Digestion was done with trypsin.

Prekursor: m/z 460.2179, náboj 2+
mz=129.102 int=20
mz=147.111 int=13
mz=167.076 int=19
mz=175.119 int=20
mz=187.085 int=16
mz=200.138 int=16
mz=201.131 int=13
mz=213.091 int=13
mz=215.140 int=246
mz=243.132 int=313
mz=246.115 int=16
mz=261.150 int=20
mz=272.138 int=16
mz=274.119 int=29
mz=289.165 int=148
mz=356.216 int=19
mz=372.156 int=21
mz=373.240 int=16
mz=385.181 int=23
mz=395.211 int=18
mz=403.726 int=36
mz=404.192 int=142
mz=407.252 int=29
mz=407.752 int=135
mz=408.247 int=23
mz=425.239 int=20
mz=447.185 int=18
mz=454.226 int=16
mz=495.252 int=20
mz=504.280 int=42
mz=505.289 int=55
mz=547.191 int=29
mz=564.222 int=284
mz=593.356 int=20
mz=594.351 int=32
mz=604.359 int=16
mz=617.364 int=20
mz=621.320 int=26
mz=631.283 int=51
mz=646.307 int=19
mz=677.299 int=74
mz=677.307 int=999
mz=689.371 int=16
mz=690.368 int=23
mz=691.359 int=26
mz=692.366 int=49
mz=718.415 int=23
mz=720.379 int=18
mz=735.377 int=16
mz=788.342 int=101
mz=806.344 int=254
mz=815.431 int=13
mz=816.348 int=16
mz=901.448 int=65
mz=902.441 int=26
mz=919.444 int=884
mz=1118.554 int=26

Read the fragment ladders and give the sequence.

The precursor sits at m/z 460.2179 with charge 2+, so the neutral mass is 918.421 Da.

y series from the C-terminal end, starting value H2O + H+ (19.018):
y1 175.119: +156.101 = R
y2 289.165: +114.046 = N
y3 404.192: +115.027 = D
y4 564.222: +160.030 = C(+57.02)
y5 677.307: +113.085 = L/I
y6 806.344: +129.037 = E
Remainder from the last y ion to MH+: 113.08 = L/I

The b ions, taken from the N-terminus, build up from a proton (1.007):
b2 243.132: +242.125 = a gap (could be E + L/I, or K + N, in either order)
b3 356.216: +113.084 = L/I
b5 631.283: +275.067 = a gap (could be C(+57.02) + D, in either order)
Remaining mass between the last b ion and MH+ - H2O: 270.13 = a gap (could be N + R, in either order)

The peptide assignment is LELC(cam)DNR, for which the calculated mass is 918.423 Da. The masses do not tell L from I, so that choice is not read from the ladders.

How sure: 99%
Peak identities: 175.119 -> y1, 215.140 -> a2, 243.132 -> b2, 272.138 -> y2-NH3, 289.165 -> y2, 356.216 -> b3, 404.192 -> y3, 547.191 -> y4-NH3, 564.222 -> y4, 631.283 -> b5, 677.307 -> y5, 788.342 -> y6-H2O, 806.344 -> y6